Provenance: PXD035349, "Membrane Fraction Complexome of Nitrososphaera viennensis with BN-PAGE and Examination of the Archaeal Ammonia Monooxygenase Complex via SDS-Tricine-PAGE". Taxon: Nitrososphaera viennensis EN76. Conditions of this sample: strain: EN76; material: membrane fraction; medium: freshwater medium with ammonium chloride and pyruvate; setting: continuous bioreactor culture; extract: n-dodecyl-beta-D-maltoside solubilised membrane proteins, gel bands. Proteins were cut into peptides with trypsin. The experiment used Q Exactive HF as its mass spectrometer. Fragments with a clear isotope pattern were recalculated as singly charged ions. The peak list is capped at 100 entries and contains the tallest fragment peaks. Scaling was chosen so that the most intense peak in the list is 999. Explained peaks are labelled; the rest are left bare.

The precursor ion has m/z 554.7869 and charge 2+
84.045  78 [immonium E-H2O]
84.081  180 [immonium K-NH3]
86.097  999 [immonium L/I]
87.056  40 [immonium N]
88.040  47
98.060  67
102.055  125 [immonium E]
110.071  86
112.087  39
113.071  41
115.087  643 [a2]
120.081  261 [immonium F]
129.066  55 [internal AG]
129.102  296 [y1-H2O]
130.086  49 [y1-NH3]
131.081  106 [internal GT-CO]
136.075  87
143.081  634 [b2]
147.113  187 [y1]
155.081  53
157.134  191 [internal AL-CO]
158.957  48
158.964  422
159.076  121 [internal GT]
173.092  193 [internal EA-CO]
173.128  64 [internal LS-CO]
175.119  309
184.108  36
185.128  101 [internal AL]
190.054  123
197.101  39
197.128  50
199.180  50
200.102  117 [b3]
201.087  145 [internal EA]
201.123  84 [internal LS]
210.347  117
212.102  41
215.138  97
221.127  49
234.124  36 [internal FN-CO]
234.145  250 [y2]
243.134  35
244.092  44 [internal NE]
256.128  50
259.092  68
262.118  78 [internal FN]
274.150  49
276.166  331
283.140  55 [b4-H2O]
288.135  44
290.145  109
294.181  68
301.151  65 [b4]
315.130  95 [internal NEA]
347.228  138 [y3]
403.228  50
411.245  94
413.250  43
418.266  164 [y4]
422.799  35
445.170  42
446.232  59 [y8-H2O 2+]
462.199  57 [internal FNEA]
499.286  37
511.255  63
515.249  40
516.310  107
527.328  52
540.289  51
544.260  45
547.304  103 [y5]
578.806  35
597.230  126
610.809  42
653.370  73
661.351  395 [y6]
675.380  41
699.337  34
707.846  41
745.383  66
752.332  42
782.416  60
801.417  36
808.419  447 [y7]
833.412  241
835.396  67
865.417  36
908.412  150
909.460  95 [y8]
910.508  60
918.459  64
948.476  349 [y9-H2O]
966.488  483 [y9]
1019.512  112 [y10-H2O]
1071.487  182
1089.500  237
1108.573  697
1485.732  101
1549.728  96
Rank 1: AAGTFNEALSK (prob. 99%)
Modified residues: none | Calculated mass: 1107.5560 Da | Share of listed intensity explained: 57% | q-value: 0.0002 | Measured neutral mass: 1107.559 Da